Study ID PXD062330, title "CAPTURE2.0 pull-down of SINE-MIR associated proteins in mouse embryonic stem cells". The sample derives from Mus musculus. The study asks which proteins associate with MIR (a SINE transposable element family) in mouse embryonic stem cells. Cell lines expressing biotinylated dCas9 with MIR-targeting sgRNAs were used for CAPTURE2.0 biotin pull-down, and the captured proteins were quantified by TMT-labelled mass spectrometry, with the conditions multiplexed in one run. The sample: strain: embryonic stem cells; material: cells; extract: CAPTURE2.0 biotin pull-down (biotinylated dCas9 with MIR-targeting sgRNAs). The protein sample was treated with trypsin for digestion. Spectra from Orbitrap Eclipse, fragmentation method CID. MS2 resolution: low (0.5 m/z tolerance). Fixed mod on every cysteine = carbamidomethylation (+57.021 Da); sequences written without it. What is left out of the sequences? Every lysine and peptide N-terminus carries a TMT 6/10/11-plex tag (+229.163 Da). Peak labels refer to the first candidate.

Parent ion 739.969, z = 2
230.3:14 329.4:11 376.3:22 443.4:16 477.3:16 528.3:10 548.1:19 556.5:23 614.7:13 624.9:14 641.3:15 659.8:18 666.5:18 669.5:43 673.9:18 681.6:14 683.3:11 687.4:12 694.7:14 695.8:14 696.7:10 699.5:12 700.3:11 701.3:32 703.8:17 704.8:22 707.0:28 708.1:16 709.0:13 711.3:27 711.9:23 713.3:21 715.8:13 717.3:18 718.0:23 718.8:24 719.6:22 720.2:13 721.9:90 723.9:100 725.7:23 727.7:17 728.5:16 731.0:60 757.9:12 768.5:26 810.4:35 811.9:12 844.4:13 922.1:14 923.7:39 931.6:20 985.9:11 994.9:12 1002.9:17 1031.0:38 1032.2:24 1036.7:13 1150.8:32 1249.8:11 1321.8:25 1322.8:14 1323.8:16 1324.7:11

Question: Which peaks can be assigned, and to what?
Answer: y1 +K 376.3 | y2 +T 477.3 | y3 +A 548.1 | y4 +Y 711.3 | y5 +V 810.4 | y6 +I 923.7 | y7 +I 1036.7 | y8 +N 1150.8 | b1 +V 329.4 | b2 +N 443.4 | b3 +I 556.5 | b4 +I 669.5 | b5 +V 768.5 | b6 +Y 931.6 | a3 528.3 | prec-H2O^2+ 731.0

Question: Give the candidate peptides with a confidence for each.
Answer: {"VNIIVYATK": "99%"}

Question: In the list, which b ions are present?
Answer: b1, b2, b3, b4, b5 and b6.

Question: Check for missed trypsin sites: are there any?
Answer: None present.

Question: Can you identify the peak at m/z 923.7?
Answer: Peak at m/z 923.7, assigned y6: the last 6 residues (IVYATK), charge 1+.

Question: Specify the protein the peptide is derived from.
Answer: Proliferation marker protein Ki-67 (Mki67, E9PVX6), residues 946 to 954.